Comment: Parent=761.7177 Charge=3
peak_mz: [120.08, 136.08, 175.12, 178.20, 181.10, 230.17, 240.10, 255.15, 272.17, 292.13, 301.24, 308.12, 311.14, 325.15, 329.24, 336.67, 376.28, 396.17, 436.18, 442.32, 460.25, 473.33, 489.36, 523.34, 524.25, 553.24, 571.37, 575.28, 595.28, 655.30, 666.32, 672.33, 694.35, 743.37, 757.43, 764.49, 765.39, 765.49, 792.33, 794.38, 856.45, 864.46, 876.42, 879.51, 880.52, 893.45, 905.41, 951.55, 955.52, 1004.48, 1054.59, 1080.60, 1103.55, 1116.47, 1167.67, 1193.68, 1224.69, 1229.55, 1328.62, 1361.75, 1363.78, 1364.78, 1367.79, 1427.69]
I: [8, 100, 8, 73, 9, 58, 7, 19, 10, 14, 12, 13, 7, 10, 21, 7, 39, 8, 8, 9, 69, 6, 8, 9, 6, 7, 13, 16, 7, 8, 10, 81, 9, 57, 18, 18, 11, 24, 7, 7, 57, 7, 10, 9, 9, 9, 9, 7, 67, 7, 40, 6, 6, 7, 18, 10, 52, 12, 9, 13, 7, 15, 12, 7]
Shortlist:
1) SGYQQAASEHGLVVIAPDTSPR [99%]
Elemental formula: C98H155N29O34
Theoretical neutral mass: 2282.1291 Da
Intensity explained: 56%
Bond coverage: 14 of 21
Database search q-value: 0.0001
Source protein: S-formylglutathione hydrolase (Esd, Q9R0P3)
Location: 65-86
Protein's organism: Mus musculus
Neutral mass: 2282.131 Da
Order taken from the database: S1-Y3, Q5-E9, T19-S20
Assignments:
mz,ion
136.08,imm(Y)
175.12,y1
255.15,y2-NH3
272.17,y2
292.13,int YQ
308.12,b3
336.67,y6++
436.18,b4
460.25,y4
575.28,y5
655.30,y6-NH3
672.33,y6
743.37,y7
856.45,y8
955.52,y9
1054.59,y10
1116.47,b11
1167.67,y11
1224.69,y12
1229.55,b12
1328.62,b13
1361.75,y13
1427.69,b14

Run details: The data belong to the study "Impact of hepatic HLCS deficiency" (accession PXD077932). The origin of the sample is Mus musculus. The sample: run type: fraction series; material: liver; genotype: Hlcs floxed; time: 24 h fasted; tmt mix: eGFP-injected control and iCre-injected Hlcs liver knockout; fraction: 7. The proteins were cleaved with trypsin. Instrument used: Orbitrap Fusion Lumos. Fragmentation used: HCD.